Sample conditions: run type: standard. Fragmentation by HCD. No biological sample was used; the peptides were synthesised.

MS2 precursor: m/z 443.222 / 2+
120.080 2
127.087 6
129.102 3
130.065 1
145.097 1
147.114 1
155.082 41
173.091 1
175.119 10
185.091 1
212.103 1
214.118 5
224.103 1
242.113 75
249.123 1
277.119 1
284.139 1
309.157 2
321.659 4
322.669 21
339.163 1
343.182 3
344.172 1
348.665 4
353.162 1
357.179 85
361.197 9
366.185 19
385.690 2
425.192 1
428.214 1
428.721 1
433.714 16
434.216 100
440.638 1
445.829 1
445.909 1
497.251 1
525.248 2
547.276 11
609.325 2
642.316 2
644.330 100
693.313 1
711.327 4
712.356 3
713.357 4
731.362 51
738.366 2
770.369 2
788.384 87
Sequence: PGSPWWR - 99%
Modified residues: none
Molecular formula: C43H56N12O9
Bonds covered: 6 of 6
Order not shown by the fragments: none
Peak labels: 644.330 [y_4]; 434.216 [precursor-H2O^2+]; 788.384 [y_6]; 357.179 [y_5-H2O^2+]; 242.113 [b_3]; 731.362 [y_5]; 155.082 [b_2]; 322.669 [y_4^2+]; 366.185 [y_5^2+]; 547.276 [y_3]; 175.119 [y_1]; 361.197 [y_2]; 127.087 [a_2]; 214.118 [a_3]; 711.327 [b_6]; 713.357 [y_5-H2O]; 770.369 [y_6-H2O]; 385.690 [y_6-H2O^2+]; 525.248 [b_5]; 224.103 [b_3-H2O]; 284.139 [PW internal]; 344.172 [y_2-NH3]; 497.251 [a_5]; 693.313 [b_6-H2O]; 339.163 [b_4]; 185.091 [SP internal]